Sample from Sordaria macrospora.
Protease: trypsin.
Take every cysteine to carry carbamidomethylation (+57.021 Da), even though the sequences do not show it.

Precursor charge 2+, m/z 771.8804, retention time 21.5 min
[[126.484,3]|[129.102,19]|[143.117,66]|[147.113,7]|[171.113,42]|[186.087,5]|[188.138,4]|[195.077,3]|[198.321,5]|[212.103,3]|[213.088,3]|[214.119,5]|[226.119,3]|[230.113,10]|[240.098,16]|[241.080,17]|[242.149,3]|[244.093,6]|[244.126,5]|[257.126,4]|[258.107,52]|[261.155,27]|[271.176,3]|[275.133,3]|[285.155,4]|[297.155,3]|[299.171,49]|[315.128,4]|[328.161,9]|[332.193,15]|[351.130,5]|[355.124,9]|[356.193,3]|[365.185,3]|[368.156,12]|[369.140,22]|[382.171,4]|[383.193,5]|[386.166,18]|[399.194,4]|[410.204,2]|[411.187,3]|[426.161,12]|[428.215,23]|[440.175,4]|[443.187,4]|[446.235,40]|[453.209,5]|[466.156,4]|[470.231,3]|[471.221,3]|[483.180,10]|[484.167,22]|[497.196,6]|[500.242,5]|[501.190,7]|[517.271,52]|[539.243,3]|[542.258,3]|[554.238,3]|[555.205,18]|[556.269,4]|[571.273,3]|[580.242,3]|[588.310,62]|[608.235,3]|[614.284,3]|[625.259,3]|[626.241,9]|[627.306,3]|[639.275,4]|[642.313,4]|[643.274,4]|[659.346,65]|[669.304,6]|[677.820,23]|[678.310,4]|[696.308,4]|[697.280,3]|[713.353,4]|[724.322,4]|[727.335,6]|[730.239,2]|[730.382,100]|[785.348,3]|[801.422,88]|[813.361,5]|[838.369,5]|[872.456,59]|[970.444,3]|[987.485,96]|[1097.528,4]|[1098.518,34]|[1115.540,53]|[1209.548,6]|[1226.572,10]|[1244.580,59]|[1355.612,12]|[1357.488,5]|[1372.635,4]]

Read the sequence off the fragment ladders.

The precursor at m/z 771.8804, charge 2+, has a neutral mass of 1541.746 Da.

y ions in order from the C-terminus, measured from water plus a proton (19.018):
y1 147.113: +128.095 = K
y2 261.155: +114.042 = N
y3 332.193: +71.038 = A
y4 446.235: +114.042 = N
y5 517.271: +71.036 = A
y6 588.310: +71.039 = A
y7 659.346: +71.036 = A
y8 730.382: +71.036 = A
y9 801.422: +71.040 = A
y10 872.456: +71.034 = A
y11 987.485: +115.029 = D
y12 1115.540: +128.055 = Q
y13 1244.580: +129.040 = E
y14 1372.635: +128.055 = Q
Gap between the last y ion and the whole peptide (MH+): 170.12 = perhaps A + V, or G + L/I (order unknown)

b series, read from the N-terminus, beginning at a proton (1.007):
b2 171.113: +170.106 = perhaps A + V, or G + L/I (order unknown)
b3 299.171: +128.058 = Q
b4 428.215: +129.044 = E
b5 556.269: +128.054 = Q
b? 1097.528: +541.259 = a stretch that the mass alone does not identify

These singly charged ions give only part of the sequence: [170.106 Da]QEQDAAAAAANANK.

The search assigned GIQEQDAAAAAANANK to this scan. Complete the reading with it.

GI accounts for the 170.106 gap (calc. 170.106).
Calculated mass 1541.743 Da; observed 1541.746 Da.

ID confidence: very strong, 99%
Ion assignments: 730.382 [y8], 987.485 [y11], 801.422 [y9], 143.117 [a2], 659.346 [y7], 588.310 [y6], 872.456 [y10], 1244.580 [y13], 1115.540 [y12], 258.107 [internal QE], 517.271 [y5], 299.171 [b3], 171.113 [b2], 446.235 [y4], 1098.518 [y12-NH3], 261.155 [y2], 428.215 [b4], 677.820 [y14-H2O++], 129.102 [y1-H2O], 386.166 [internal QEQ], 240.098 [internal QE-H2O], 332.193 [y3], 1355.612 [y14-NH3], 368.156 [internal QEQ-H2O], 1226.572 [y13-H2O], 230.113 [internal QE-CO], 328.161 [internal AAAN], 147.113 [y1], 501.190 [internal QEQD], 244.093 [internal QD], 500.242 [y5-NH3], 214.119 [internal AAA], 244.126 [y2-NH3], 186.087 [internal AN], 642.313 [y7-NH3], 678.310 [y14-NH3++], 1372.635 [y14], 315.128 [internal QDA], 713.353 [y8-NH3], 285.155 [internal AAAA], 257.126 [internal AAN], 556.269 [b5], 1097.528 [b12], 724.322 [b7-H2O], 614.284 [y13-NH3++], 242.149 [internal IQ], 271.176 [a3], 539.243 [b5-NH3], 411.187 [b4-NH3], 410.204 [b4-H2O]